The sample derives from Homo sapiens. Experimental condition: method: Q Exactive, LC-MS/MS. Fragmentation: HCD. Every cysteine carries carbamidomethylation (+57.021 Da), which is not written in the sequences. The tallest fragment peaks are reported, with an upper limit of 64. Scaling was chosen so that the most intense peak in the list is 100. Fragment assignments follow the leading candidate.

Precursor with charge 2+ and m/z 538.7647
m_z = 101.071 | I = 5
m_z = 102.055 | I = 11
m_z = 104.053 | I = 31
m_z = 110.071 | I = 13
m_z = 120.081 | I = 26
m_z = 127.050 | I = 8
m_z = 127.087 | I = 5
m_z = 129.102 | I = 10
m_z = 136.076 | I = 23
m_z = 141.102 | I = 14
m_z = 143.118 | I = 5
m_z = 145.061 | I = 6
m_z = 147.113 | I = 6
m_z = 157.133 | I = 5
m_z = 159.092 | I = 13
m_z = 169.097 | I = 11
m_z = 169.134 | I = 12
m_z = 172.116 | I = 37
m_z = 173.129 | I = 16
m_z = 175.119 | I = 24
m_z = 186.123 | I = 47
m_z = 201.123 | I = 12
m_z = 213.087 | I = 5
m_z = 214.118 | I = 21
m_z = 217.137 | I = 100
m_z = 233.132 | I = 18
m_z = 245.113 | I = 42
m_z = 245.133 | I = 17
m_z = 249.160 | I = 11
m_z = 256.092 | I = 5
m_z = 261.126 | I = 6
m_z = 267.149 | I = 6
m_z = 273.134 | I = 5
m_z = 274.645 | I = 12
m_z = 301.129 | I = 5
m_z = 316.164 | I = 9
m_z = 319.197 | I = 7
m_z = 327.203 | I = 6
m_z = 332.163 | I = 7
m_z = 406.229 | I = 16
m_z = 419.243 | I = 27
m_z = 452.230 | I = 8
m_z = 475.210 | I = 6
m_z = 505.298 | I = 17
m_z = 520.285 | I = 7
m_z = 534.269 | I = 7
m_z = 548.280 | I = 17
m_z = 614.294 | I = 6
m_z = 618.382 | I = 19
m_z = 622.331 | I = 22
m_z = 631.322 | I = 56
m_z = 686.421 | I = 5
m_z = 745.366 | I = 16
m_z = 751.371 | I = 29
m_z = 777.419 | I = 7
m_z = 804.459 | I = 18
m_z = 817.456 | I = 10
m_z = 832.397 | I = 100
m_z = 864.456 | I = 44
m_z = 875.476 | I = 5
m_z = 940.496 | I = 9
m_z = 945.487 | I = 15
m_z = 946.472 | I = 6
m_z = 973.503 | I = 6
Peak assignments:
y1: 175.119
y3: 419.243
y4: 534.269
y5: 631.322
y5^2+: 316.164
y6: 745.366
y7: 832.397
y8: 945.487
b2: 245.133
b3: 332.163
y5-17: 614.294
a2: 217.137
immonium M: 104.053
Peptide call: MLSNPDLMR
Conf.: 99%
Modifications: none | Chemical formula: C44H77N13O14S2 | Calculated monoisotopic mass: 1075.5154 Da | Precursor error: -0.5 ppm | Cleavages seen: 7 of 8 | Residues the ladder does not order: L7-M8